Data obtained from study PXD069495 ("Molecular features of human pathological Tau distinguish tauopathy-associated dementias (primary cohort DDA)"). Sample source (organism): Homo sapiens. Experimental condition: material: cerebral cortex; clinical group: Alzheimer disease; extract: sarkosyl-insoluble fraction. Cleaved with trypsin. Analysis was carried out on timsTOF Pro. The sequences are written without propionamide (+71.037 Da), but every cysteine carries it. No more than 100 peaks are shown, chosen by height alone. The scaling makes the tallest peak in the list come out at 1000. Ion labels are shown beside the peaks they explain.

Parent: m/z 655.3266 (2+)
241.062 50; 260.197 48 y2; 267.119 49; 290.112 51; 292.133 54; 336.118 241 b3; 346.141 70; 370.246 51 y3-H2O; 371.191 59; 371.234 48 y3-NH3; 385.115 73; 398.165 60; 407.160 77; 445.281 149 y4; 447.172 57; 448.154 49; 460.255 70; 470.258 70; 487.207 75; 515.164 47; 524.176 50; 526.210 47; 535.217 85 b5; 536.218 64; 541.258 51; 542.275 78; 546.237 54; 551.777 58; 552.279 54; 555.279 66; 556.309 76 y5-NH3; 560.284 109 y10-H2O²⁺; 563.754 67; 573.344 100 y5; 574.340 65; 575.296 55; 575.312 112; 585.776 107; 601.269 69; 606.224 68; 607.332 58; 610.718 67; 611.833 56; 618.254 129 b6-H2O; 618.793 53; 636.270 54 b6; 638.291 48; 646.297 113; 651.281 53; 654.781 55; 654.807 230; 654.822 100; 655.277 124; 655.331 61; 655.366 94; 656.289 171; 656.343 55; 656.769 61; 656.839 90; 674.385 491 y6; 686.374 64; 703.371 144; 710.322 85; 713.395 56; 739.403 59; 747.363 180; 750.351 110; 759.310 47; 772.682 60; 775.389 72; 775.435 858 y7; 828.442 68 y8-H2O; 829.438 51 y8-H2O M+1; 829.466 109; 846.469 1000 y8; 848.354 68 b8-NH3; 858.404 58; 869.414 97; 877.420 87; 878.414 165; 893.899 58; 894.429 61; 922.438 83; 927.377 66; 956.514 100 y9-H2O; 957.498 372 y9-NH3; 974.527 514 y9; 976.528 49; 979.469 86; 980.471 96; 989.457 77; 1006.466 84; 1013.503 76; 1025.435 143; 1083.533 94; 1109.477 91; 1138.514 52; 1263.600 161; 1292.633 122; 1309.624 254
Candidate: DGYQATTQGQLK
Estimated confidence: almost certain
Calculated monoisotopic mass: 1308.6310 Da
Mass error: +5.8 ppm
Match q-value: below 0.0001